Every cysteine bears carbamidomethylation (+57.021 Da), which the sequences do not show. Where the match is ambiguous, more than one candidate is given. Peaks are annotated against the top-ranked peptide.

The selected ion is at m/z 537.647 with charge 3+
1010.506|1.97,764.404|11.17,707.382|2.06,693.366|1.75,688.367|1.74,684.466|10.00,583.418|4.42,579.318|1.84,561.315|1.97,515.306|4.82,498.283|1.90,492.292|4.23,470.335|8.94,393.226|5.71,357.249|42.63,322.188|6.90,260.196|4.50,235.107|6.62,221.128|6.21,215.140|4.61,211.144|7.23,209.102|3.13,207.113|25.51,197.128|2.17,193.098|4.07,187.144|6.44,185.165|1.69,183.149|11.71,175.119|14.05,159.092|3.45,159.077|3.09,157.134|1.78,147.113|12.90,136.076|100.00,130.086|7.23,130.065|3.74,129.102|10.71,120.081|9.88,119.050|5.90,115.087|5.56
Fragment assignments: y(1) (147.113) | y(2) (260.196) | y(3) (357.249) | y(4) (470.335) | y(5) (583.418) | y(6) (684.466) | b(3) (322.188) | b(4) (393.226) | b(5) (492.292) | b(8) (707.382) | b(9) (764.404) | y(1)-H2O (129.102) | y(1)-NH3 (130.086) | b(6)-H2O (561.315) | b(11)-H2O (1010.506) | a(2) (157.134) | int SA (159.077) | int IP-CO (183.149) | int TL-CO (187.144) | int TL-H2O (197.128) | int AH (209.102) | int IP (211.144) | int TL (215.140) | immonium Y (136.076)
Proposed peptides:
1) IAHAVSAGGYTLIPLK (prob. 99%)
Formula: C75H123N19O20
Theoretical neutral mass: 1609.9192 Da
Cleavages seen: 11 of 15
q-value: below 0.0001
Source protein: SsrA-binding protein SmpB (smpB, A0ACD4B9S3)
Order not fixed by the main ion series: I1-H3, S6-G8

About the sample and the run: The sample comes from Microbacterium sp. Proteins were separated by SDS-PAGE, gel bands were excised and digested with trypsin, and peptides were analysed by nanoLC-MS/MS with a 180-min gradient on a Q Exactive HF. Experimental condition: strain: HG3. The protease here was trypsin. The spectra were recorded on Q Exactive HF.